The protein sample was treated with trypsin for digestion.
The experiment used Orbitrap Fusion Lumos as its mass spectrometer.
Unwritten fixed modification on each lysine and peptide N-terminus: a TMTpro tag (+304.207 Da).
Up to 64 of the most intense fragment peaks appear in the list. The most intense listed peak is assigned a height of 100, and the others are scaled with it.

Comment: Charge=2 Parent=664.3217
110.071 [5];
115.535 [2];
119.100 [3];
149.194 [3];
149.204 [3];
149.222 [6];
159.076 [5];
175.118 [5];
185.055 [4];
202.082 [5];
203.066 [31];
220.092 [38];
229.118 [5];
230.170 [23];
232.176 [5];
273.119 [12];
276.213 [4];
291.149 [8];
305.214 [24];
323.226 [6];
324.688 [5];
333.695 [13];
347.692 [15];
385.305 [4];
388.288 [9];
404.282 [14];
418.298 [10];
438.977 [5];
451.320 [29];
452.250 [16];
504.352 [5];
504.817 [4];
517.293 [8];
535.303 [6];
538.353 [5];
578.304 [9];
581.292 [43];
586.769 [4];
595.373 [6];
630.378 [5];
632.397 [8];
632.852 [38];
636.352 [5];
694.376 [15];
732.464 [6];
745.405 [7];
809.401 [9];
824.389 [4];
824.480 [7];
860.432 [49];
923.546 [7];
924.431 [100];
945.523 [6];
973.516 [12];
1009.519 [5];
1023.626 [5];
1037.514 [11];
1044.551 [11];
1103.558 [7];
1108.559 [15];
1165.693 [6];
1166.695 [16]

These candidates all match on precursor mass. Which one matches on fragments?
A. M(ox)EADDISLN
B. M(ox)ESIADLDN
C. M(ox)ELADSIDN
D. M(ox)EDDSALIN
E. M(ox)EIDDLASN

E

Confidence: secure
Annotation: y2-H2O (202.082), y2-NH3 (203.066), y2 (220.092), y3-H2O (273.119), cleaved tag (305.214), b1 (452.250), b2-CH4SO (517.293), b2 (581.292), b3-CH4SO (630.378), b3 (694.376), b4-CH4SO (745.405), b4 (809.401), b5-CH4SO (860.432), b5 (924.431), b6-CH4SO (973.516), a6 (1009.519), b6 (1037.514), b7-CH4SO (1044.551), b7 (1108.559)